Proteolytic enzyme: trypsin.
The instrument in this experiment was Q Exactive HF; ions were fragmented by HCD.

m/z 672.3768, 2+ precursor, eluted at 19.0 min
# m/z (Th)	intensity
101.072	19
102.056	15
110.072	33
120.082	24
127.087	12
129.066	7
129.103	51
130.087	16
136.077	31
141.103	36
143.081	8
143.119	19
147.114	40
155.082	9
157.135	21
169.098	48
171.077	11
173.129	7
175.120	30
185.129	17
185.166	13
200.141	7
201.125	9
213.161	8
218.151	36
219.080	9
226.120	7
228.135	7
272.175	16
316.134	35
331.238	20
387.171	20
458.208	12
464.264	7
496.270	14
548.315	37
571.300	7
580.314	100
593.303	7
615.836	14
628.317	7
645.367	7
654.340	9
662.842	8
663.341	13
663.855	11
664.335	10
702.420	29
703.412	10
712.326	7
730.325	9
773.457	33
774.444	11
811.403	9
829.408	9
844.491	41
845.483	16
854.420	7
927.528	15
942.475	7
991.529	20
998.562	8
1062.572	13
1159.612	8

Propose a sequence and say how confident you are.
IAPAM(ox)AAGNTVIAK
Match confidence: 99%
Also possible: none close

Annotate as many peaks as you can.
129.10 = y1-18; 130.09 = y1-17; 147.11 = y1; 157.14 = a2; 185.13 = b2; 200.14 = y2-18; 201.13 = y2-17; 218.15 = y2; 316.13 = internal PAM(ox); 331.24 = y3; 387.17 = internal APAM(ox); 458.21 = internal PAM(ox)AA; 496.27 = y10^2; 548.32 = y12-64^2; 571.30 = b6; 580.31 = y12^2; 615.84 = y13^2; 663.86 = precursor-17^2; 702.42 = y7; 773.46 = y8; 844.49 = y9; 927.53 = y10-64; 991.53 = y10; 1062.57 = y11; 1159.61 = y12